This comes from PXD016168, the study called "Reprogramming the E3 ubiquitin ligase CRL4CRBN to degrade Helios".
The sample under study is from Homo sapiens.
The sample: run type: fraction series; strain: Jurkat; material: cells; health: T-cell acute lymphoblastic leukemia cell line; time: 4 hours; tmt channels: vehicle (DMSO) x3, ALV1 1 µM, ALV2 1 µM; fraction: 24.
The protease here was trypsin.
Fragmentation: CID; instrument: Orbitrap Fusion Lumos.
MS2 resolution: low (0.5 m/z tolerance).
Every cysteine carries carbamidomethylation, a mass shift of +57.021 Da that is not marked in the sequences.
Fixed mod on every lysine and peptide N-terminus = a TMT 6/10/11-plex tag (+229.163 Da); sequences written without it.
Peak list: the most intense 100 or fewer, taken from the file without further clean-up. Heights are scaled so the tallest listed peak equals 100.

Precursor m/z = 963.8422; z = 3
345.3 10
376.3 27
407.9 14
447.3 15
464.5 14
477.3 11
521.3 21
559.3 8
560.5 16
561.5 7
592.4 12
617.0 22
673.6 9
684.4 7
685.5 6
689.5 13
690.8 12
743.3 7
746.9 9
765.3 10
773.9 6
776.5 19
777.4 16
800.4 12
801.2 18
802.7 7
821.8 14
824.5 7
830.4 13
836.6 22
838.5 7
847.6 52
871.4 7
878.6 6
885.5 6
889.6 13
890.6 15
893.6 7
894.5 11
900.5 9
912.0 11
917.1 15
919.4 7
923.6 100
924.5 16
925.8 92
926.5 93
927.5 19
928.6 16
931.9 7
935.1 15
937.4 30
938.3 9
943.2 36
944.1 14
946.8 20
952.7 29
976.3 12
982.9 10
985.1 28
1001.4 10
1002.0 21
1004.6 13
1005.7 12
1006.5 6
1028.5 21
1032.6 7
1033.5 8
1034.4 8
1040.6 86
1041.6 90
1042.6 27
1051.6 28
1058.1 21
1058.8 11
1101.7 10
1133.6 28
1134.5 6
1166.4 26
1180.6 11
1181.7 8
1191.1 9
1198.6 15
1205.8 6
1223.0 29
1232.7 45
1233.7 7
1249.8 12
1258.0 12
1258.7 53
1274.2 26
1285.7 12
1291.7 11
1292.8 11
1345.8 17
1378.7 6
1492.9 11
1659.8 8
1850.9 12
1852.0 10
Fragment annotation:
345.3  b1
376.3  y1
407.9  b5^2+
447.3  y2
464.5  b6^2+
559.3  y8^2+
560.5  y3
561.5  y3 13C
689.5  y4
776.5  y5
800.4  b12^2+
830.4  y20^3+
871.4  y6-H2O
889.6  y6
925.8  y15^2+
943.2  b15^2+
1001.4  b16^2+
1004.6  y7
1040.6  b7
1180.6  y19^2+
1258.0  b21^2+
1291.7  y10
1292.8  y10 13C
Peptide: N[+0.9840]GQHFIIPQM[+15.9949]ADSSLDLSELAK (prob. 95%)
PTMs: deamidation on N1 and oxidation on M10
Formula: C121[13C]8H207N29[15N]2O41S
Calculated monoisotopic mass: 2888.4996 Da
Mass error: +1.8 ppm
Bonds covered: 15 of 21
Source protein: ARF GTPase-activating protein GIT2 (GIT2, Q14161)
Location: 243-264
Precursor neutral mass: 2888.505 Da
Residues the ladder does not order: H4-F5, P8-D12